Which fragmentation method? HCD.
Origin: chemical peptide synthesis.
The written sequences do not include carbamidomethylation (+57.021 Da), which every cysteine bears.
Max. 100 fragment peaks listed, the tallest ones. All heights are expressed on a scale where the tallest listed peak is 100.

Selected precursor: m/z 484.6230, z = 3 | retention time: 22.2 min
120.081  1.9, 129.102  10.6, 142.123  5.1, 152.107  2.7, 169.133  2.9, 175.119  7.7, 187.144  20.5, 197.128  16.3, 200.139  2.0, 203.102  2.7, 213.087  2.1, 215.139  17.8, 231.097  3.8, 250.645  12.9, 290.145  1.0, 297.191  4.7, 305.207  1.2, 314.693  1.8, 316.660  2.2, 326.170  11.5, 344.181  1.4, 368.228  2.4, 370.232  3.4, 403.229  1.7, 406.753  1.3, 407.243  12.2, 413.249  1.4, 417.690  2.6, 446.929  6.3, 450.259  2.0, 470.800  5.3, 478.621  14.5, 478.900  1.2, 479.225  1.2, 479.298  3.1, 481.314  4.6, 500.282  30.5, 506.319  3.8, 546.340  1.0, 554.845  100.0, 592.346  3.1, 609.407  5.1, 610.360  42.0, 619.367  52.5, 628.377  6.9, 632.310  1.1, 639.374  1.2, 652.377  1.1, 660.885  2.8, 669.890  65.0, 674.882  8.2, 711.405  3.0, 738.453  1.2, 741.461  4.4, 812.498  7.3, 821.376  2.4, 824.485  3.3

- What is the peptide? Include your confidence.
  LTEPAKAIKPIDR 99%

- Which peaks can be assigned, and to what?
  m/z 175.12: y1
m/z 290.15: y2
m/z 403.23: y3
m/z 500.28: y4
m/z 250.65: y4 2+
m/z 628.38: y5
m/z 314.69: y5 2+
m/z 741.46: y6
m/z 812.50: y7
m/z 406.75: y7 2+
m/z 470.80: y8 2+
m/z 506.32: y9 2+
m/z 554.85: y10 2+
m/z 370.23: y10 3+
m/z 619.37: y11 2+
m/z 413.25: y11 3+
m/z 669.89: y12 2+
m/z 446.93: y12 3+
m/z 215.14: b2
m/z 344.18: b3
m/z 711.41: b7
m/z 824.49: b8
m/z 639.37: b12 2+
m/z 610.36: y5-H2O
m/z 660.89: y12-H2O 2+
m/z 197.13: b2-H2O
m/z 326.17: b3-H2O
m/z 187.14: a2
m/z 478.62: precursor-H2O 3+
m/z 200.14: internal AK
m/z 203.10: internal TE-CO
m/z 213.09: internal TE-H2O
m/z 231.10: internal TE
m/z 297.19: internal PAK
m/z 368.23: internal PAKA
m/z 481.31: internal PAKAI
m/z 609.41: internal PAKAIK